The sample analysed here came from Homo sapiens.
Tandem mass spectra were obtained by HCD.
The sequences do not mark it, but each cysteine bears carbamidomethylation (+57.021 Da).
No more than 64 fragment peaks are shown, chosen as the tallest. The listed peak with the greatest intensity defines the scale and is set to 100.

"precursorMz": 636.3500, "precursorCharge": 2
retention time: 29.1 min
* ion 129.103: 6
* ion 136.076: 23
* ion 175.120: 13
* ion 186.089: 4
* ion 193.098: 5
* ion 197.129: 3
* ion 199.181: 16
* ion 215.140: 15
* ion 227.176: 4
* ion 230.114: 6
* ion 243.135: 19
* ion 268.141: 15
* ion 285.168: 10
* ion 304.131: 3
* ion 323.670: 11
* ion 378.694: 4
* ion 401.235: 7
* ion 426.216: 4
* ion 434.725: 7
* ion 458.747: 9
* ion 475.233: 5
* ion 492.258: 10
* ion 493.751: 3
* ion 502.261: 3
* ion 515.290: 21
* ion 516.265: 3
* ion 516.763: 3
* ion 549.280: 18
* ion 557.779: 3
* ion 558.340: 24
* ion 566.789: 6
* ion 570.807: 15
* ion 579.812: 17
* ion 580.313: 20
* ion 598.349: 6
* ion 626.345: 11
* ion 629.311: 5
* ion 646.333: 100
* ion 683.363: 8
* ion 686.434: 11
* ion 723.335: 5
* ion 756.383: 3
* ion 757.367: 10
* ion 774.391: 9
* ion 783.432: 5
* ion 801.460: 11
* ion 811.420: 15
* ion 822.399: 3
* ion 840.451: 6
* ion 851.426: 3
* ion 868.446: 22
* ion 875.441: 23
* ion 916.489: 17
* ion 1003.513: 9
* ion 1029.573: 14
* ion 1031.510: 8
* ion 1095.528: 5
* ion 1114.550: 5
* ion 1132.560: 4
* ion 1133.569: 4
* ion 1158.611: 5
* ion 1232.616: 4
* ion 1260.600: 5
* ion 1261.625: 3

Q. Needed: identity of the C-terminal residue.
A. R, arginine.

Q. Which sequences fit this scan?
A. IELDDKGQVVR - 0.99

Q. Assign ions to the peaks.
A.
175.120 → y1
215.140 → a2
243.135 → b2
401.235 → y7^2
458.747 → y8^2
515.290 → y9^2
558.340 → y5
570.807 → y10-H2O^2
579.812 → y10^2
580.313 → y10^2 13C
686.434 → y6
801.460 → y7
916.489 → y8
1029.573 → y9
1158.611 → y10